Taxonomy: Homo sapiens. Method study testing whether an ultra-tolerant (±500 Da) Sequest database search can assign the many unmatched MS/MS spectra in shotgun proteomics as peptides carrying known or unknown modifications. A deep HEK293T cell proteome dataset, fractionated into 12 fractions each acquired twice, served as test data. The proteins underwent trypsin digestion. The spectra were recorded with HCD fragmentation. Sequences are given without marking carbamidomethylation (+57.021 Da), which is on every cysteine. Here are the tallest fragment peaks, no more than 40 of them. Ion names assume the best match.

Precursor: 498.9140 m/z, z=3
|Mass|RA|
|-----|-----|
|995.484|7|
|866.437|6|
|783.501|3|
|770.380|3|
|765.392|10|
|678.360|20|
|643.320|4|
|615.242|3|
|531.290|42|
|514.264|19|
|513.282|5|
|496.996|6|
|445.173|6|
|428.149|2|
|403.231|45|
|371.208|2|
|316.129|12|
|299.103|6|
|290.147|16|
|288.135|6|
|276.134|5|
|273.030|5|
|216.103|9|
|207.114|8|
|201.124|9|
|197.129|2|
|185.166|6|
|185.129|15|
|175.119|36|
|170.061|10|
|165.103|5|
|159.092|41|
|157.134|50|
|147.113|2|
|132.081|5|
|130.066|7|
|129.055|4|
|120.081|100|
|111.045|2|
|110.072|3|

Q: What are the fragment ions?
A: y1 +R (175.119), y2 +D (290.147), y3 +L (403.231), y4 +Q (531.290), y5 +F (678.360), y6 +S (765.392), y7 +T (866.437), y8 +E (995.484), b2 +AL (185.129), b3 +W (371.208), y4-H2O (513.282), y4-NH3 (514.264), a2 (157.134), FQ internal (276.134), WE-CO internal (288.135), WE internal (316.129), WEE internal (445.173), Imm-F (120.081), Imm-W (159.092)

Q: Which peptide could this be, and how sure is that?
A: ALWEETSFQLDR
Posterior probability: 99%

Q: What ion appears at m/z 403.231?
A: The m/z 403.231 peak is y3, meaning the last 3 residues (LDR), charge 1+.